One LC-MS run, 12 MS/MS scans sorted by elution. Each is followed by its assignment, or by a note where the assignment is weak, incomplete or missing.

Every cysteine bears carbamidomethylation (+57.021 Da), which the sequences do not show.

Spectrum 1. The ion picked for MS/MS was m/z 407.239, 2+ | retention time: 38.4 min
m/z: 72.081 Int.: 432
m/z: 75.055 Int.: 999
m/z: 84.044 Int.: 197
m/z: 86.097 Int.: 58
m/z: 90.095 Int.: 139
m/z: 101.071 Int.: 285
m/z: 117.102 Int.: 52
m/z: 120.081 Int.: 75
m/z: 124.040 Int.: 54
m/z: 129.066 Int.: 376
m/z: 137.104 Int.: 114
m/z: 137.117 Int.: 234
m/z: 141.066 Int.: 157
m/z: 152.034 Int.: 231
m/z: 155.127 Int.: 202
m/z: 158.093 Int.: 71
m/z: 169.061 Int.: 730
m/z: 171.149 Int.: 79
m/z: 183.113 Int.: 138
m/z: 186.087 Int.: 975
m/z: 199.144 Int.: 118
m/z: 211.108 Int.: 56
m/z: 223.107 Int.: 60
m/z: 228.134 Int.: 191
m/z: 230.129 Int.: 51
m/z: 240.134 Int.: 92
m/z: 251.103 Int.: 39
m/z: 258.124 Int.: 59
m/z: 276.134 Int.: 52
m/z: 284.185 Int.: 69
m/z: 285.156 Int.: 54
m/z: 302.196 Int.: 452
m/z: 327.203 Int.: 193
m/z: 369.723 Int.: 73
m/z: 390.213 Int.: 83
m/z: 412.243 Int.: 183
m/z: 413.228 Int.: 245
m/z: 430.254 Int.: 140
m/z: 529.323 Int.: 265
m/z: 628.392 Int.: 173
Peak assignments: y1+ 155.127 | y2+ 302.196 | y3+ 430.254 | y4+ 529.323 | y5+ 628.392 | b2+ 186.087 | b3+ 285.156 | y1-H2O+ 137.117 | y2-H2O+ 284.185 | y3-H2O+ 412.243 | y3-NH3+ 413.228 | b2-NH3+ 169.061 | a2+ 158.093 | internal VV-CO 171.149 | internal VV 199.144 | internal QV 228.134 | internal QF 276.134 | internal QVV 327.203 | imm. V 72.081 | imm. Q-NH3 84.044 | imm. Q 101.071 | imm. F 120.081
Call: GQVVQFK[Label:13C(6)15N(2)]
Confidence: 99%
Modified residues: a heavy SILAC label on K7
Observed mass: 812.463 Da
Residues the ladder does not order: G1-Q2

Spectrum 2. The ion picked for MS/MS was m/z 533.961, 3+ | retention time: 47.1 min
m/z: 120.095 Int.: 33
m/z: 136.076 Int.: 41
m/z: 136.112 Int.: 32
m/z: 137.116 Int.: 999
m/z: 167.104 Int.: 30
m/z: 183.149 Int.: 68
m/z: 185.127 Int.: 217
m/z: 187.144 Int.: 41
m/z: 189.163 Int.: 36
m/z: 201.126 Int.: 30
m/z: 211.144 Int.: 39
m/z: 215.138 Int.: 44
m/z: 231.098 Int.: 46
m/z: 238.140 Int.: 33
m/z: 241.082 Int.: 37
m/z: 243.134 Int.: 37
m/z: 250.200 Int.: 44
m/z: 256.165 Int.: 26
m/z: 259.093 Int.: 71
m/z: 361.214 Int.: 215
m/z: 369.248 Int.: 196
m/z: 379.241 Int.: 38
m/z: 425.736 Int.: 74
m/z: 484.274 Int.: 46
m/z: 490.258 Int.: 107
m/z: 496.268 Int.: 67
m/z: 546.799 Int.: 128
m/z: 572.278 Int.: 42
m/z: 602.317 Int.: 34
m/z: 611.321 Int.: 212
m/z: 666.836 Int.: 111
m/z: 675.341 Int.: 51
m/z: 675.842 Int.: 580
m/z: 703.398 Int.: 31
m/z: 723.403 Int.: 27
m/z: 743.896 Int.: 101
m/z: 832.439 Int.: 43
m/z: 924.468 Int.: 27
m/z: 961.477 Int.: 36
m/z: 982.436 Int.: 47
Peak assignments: y1+ 185.127 | y2+ 256.165 | y3+ 369.248 | y4+ 484.274 | y6++ 361.214 | y7++ 425.736 | y8++ 490.258 | y9++ 546.799 | y10++ 611.321 | y11++ 675.842 | y12++ 743.896 | y12+++ 496.268 | b2+ 250.200 | b3+ 379.241 | y10-H2O++ 602.317 | y11-H2O++ 666.836 | internal EL-CO 215.138 | internal EE-CO 231.098 | internal EE-H2O 241.082 | internal EL 243.134 | internal EE 259.093
Call: LK[Label:13C(6)15N(2)]EELEEAR[Label:13C(6)15N(4)]DIAR[Label:13C(6)15N(4)]
Confidence: 99%
Modified residues: a heavy SILAC label on K2, a heavy SILAC label on R9 and a heavy SILAC label on R13
Observed mass: 1598.861 Da
Residues the ladder does not order: A8-R9

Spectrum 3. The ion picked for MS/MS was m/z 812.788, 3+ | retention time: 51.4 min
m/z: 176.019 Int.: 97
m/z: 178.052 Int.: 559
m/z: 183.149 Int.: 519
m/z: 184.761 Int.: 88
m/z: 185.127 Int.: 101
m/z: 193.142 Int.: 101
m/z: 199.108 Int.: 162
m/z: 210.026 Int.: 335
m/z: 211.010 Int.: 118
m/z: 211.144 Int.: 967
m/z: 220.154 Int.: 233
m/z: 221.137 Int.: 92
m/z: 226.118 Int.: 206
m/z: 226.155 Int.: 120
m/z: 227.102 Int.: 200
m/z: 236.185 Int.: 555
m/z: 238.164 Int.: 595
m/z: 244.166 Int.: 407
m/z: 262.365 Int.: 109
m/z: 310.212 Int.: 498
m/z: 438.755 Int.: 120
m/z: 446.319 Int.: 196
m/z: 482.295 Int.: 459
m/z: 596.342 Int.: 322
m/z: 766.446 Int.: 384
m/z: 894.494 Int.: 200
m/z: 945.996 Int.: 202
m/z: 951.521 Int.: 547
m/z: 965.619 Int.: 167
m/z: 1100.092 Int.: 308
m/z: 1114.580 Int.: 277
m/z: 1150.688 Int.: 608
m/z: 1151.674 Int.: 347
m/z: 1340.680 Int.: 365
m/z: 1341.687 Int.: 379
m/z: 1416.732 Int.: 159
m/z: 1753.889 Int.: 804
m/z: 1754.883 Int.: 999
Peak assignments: y1+ 185.127 | y4+ 482.295 | y5+ 596.342 | y7+ 766.446 | y8+ 894.494 | y9+ 951.521 | y10+ 1114.580 | y12+ 1340.680 | y16+ 1753.889 | y20++ 1100.092 | b2+ 238.164 | y8-H2O++ 438.755 | b2-H2O+ 220.154 | b2-NH3+ 221.137 | internal PIV 310.212 | internal K[Label:13C(6)15N(2)]PIV 446.319 | y12+ isotope 1341.687 | y16+ isotope 1754.883
Call: TK[Label:13C(6)15N(2)]PIVK[Label:13C(6)15N(2)]PQTSPEYGQGINPISR[Label:13C(6)15N(4)]
Confidence: 90%
Modified residues: a heavy SILAC label on K2, a heavy SILAC label on K6 and a heavy SILAC label on R22
Observed mass: 2435.342 Da
Residues the ladder does not order: T1-K2, P3-K6, P7-S10, P11-E12, G16-I17, P19-S21

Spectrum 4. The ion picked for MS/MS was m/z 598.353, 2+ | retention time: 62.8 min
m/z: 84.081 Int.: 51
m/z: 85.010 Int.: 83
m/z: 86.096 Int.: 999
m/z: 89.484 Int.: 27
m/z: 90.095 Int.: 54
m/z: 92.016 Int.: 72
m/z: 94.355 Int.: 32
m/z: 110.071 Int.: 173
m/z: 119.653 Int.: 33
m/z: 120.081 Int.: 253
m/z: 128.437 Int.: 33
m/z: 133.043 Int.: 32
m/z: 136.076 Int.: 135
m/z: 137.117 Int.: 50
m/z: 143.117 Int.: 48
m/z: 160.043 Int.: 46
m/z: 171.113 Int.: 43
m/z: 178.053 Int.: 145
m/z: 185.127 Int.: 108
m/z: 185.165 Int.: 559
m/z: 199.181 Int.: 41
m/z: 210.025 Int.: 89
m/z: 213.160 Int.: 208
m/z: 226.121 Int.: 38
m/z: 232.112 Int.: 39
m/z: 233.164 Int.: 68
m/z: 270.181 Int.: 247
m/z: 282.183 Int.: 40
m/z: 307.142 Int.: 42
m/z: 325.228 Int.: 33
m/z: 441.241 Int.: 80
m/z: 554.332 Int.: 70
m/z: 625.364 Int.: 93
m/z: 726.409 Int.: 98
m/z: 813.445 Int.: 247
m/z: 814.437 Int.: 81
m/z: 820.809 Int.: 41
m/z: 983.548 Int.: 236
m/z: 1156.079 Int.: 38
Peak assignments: y1+ 185.127 | y4+ 441.241 | y5+ 554.332 | y6+ 625.364 | y7+ 726.409 | y8+ 813.445 | y10+ 983.548 | b2+ 213.160 | b3+ 270.181 | a2+ 185.165 | internal GL-CO 143.117 | internal GL 171.113 | imm. L/I 86.096
Call: IVGLSTALANAR[Label:13C(6)15N(4)]
Confidence: 99%
Modified residues: a heavy SILAC label on R12
Observed mass: 1194.691 Da
Residues the ladder does not order: I1-V2, A9-A11

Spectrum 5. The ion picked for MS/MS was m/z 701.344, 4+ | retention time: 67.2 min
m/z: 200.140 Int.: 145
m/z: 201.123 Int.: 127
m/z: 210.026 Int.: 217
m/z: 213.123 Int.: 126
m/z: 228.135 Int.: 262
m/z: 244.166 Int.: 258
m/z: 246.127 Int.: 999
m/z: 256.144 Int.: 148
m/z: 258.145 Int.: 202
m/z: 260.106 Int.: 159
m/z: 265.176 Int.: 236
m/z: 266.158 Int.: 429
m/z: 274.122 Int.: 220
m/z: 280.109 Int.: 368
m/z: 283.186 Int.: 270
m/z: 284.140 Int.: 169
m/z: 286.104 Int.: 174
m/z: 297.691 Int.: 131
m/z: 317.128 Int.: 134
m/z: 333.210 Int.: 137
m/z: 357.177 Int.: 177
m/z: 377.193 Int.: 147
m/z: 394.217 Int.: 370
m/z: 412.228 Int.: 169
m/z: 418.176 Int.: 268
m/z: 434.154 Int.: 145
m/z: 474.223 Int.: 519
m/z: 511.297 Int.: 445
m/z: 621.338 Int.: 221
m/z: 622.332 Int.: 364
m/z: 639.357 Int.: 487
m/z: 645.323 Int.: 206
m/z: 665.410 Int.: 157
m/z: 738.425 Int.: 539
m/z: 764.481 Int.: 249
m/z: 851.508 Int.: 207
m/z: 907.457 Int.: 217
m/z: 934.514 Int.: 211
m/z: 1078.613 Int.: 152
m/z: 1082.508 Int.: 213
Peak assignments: y2+ 283.186 | y3+ 412.228 | y4+ 511.297 | y5+ 639.357 | y6+ 738.425 | y7+ 851.508 | b3+ 258.145 | b4+ 418.176 | b17++ 1082.508 | y2-H2O+ 265.176 | y2-NH3+ 266.158 | y3-H2O+ 394.217 | y5-NH3+ 622.332 | internal VQ-CO 200.140 | internal VQ 228.135 | internal CI-CO 246.127 | internal VC 260.106 | internal CI 274.122 | internal GVC 317.128 | internal QVE 357.177 | internal CIC 434.154
Call: TGVCICFYQHK[Label:13C(6)15N(2)]EEYQLVQVEQK[Label:13C(6)15N(2)]
Confidence: 90%
Modified residues: a heavy SILAC label on K11 and a heavy SILAC label on K22
Observed mass: 2801.347 Da
Residues the ladder does not order: T1-V3, I5-Q15, Q21-K22

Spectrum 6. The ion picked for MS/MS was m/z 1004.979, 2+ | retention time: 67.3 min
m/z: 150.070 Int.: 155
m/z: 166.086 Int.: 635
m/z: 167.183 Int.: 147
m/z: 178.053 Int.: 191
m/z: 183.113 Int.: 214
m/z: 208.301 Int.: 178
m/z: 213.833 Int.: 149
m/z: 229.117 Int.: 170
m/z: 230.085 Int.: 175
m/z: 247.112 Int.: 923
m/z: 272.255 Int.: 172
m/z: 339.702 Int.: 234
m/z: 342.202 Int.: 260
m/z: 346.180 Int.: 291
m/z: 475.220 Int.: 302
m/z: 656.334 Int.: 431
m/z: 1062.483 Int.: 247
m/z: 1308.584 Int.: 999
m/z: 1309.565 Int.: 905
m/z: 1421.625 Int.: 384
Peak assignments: y6+ 656.334 | y12+ 1308.584 | y13+ 1421.625 | b2+ 247.112 | b3+ 346.180 | b4+ 475.220 | b2-CH4SO+ 183.113 | internal VE 229.117 | internal VEL 342.202
Call: VM[Oxidation]VELLGSYTEDNASQAR[Label:13C(6)15N(4)]
Confidence: 90%
Modified residues: oxidation on M2 and a heavy SILAC label on R18
Observed mass: 2007.943 Da
Residues the ladder does not order: V1-M2, G7-D12, N13-R18

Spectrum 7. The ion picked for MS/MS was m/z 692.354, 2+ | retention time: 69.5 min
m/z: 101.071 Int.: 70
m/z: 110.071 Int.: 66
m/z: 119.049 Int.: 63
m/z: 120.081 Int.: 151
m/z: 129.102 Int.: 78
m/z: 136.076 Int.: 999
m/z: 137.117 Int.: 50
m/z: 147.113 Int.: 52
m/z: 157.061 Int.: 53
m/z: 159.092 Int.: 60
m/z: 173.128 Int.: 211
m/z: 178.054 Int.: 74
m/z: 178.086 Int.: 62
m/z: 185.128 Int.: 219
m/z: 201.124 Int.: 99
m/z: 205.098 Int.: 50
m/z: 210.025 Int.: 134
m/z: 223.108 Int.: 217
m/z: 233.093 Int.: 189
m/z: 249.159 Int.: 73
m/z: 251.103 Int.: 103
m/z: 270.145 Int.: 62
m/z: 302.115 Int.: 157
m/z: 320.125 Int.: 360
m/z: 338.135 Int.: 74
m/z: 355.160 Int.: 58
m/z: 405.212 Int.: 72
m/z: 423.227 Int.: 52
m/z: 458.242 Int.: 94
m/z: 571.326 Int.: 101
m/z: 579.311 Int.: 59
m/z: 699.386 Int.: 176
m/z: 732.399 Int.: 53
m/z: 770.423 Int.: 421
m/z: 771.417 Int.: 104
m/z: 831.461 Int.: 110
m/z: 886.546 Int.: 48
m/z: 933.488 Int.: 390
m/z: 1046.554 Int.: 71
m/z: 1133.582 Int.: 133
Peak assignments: y1+ 185.128 | y3+ 458.242 | y4+ 571.326 | y5+ 699.386 | y6+ 770.423 | y7+ 933.488 | b2+ 251.103 | b3+ 338.135 | b2-H2O+ 233.093 | b3-H2O+ 320.125 | a2+ 223.108 | internal SL-CO 173.128 | internal SL 201.124 | imm. Q 101.071 | imm. Y 136.076
Call: YSSLYAQLCLR[Label:13C(6)15N(4)]
Confidence: 99%
Modified residues: a heavy SILAC label on R11
Observed mass: 1382.693 Da
Residues the ladder does not order: Y1-S2, C9-L10

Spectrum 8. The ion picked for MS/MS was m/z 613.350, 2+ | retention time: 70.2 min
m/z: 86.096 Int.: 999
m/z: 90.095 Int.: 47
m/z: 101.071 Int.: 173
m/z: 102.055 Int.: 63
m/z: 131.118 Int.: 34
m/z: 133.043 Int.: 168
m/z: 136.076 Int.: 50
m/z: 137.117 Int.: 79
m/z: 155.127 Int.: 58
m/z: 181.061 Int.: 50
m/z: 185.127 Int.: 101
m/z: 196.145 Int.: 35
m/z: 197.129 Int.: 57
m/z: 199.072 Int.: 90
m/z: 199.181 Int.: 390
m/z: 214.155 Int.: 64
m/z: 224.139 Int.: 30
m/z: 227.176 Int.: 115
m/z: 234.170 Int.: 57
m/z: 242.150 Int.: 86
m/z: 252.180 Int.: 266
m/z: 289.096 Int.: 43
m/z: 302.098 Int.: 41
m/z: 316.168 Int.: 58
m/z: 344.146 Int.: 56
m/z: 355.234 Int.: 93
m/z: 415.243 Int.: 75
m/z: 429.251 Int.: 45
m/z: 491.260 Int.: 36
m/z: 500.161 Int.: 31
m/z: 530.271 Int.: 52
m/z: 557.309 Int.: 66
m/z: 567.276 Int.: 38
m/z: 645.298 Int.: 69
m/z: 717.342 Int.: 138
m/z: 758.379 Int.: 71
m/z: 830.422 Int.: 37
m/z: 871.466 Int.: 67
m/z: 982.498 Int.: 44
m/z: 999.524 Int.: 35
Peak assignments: y1+ 155.127 | y2+ 252.180 | y3+ 415.243 | y4+ 530.271 | y5+ 645.298 | y6+ 758.379 | y7+ 871.466 | y8+ 999.524 | b2+ 227.176 | b3+ 355.234 | y1-H2O+ 137.117 | y2-H2O+ 234.170 | y8-NH3+ 982.498 | y8-H2O++ 491.260 | a2+ 199.181 | internal IQ-CO 214.155 | internal IQ 242.150 | internal LDD 344.146 | imm. L/I 86.096 | imm. Q 101.071 | imm. Y 136.076
Call: IIQLLDDYPK[Label:13C(6)15N(2)]
Confidence: 99%
Modified residues: a heavy SILAC label on K10
Observed mass: 1224.685 Da
Residues the ladder does not order: none

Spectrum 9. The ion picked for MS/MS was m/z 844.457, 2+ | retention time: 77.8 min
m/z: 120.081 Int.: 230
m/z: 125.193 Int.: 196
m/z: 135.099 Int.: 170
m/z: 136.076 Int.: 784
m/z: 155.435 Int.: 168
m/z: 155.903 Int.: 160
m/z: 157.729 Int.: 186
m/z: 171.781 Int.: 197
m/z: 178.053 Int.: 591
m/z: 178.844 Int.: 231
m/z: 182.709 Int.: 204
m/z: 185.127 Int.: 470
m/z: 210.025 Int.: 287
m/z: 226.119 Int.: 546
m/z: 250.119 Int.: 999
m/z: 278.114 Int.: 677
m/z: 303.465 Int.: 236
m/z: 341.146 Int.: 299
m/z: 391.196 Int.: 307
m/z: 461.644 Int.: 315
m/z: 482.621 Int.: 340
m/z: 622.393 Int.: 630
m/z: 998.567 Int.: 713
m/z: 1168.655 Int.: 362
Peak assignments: y1+ 185.127 | y6+ 622.393 | y9+ 998.567 | b2+ 278.114 | b3+ 391.196 | a2+ 250.119 | imm. Y 136.076
Call: NYLEGIYNVPVAAVR[Label:13C(6)15N(4)]
Confidence: 90%
Modified residues: a heavy SILAC label on R15
Observed mass: 1686.899 Da
Residues the ladder does not order: N1-Y2, E4-I6, Y7-V9, P10-V14

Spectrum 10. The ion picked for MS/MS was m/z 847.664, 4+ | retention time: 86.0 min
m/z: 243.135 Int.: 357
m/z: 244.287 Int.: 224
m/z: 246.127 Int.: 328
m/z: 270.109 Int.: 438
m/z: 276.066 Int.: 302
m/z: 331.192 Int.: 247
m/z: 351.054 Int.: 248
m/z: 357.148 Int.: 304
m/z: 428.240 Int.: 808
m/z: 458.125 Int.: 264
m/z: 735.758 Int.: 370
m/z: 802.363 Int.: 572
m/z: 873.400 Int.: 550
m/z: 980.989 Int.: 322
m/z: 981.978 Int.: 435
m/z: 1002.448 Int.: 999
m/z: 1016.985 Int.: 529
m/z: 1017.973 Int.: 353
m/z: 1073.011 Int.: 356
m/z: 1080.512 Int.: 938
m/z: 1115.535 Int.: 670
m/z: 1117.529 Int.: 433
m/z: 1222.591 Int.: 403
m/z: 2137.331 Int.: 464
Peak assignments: y3+ 428.240 | y6+ 802.363 | y7+ 873.400 | y8+ 1002.448 | y9+ 1115.535 | b21++ 1080.512 | internal EI 243.135 | internal CD 276.066
Call: SK[Label:13C(6)15N(2)]GAEISEENSEGGLHVDLAQIIEACDVCLK[Label:13C(6)15N(2)]
Confidence: 60%
Observed mass: 3386.627 Da

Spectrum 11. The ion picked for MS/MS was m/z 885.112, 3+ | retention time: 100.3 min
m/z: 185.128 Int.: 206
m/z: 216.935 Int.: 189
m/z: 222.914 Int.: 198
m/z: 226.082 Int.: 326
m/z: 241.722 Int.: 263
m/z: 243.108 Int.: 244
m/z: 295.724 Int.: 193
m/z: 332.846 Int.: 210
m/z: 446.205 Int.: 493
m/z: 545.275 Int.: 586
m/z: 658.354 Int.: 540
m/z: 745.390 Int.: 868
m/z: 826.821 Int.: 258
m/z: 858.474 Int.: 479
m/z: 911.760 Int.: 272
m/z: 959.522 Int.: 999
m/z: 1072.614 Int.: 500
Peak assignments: y1+ 185.128 | y4+ 545.275 | y5+ 658.354 | y6+ 745.390 | y7+ 858.474 | y8+ 959.522 | b5+ 446.205
Call: GSGMIAGESSLAYEEIVTISLVTCR[Label:13C(6)15N(4)]
Confidence: 90%
Modified residues: a heavy SILAC label on R25
Observed mass: 2652.314 Da
Residues the ladder does not order: G1-I5, A6-V17, V22-C24

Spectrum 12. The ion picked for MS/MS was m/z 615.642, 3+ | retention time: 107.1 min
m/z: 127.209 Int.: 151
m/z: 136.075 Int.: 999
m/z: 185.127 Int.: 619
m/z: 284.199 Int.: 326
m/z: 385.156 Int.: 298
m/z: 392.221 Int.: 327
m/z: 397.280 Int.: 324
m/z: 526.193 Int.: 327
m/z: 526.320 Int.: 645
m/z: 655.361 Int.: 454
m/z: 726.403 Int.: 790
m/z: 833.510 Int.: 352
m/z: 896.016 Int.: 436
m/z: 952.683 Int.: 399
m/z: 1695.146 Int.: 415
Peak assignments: y1+ 185.127 | y2+ 284.199 | y3+ 397.280 | y4+ 526.320 | y5+ 655.361 | y6+ 726.403 | imm. Y 136.075
Call: YSLQYYMGLAEELVR[Label:13C(6)15N(4)]
Confidence: 90%
Modified residues: a heavy SILAC label on R15
Observed mass: 1843.904 Da
Residues the ladder does not order: Y1-L9

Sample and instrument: Species: Homo sapiens. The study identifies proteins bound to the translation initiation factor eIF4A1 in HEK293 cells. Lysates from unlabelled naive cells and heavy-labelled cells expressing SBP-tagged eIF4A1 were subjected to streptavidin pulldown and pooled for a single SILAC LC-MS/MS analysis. Sample conditions: strain: HEK293; material: cells; extract: streptavidin pulldown; silac mix: light naive cells vs heavy SBP-tagged eIF4A1-expressing cells. Protein cleavage by trypsin. Recorded on Q Exactive.